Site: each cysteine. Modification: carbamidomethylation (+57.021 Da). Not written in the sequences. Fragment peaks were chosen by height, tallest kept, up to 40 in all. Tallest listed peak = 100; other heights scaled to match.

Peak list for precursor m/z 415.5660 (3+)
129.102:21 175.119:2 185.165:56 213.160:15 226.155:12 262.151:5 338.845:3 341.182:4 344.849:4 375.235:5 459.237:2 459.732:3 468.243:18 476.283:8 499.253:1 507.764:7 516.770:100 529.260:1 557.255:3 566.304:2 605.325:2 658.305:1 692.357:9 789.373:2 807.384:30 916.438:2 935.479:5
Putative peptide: LVPKDSETLSR (prob. 0.99)
Modified residues: none; Theoretical neutral mass: 1243.6772 Da; Bonds covered: 10 of 10
What each peak is:
- y1 +R, 175.119
- y2 +S, 262.151
- y3 +L, 375.235
- y4 +T, 476.283
- y5 +E, 605.325
- y6 +S, 692.357
- y7 +D, 807.384
- y8 +K, 935.479
- y8²⁺, 468.243
- y9²⁺ +P, 516.770
- y9³⁺, 344.849
- y10²⁺ +V, 566.304
- b2 +LV, 213.160
- y7-H2O, 789.373
- y8-H2O²⁺, 459.237
- y8-NH3²⁺, 459.732
- y9-H2O²⁺, 507.764
- a2, 185.165
- internal PK, 226.155
- internal PKD, 341.182
- internal PKDSE, 557.255
- internal PKDSET, 658.305

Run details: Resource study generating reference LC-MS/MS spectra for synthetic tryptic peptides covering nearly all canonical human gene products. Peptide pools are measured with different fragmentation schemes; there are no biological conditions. Sample conditions: run type: standard. Fragmented by HCD. These are synthetic peptides, not a digest.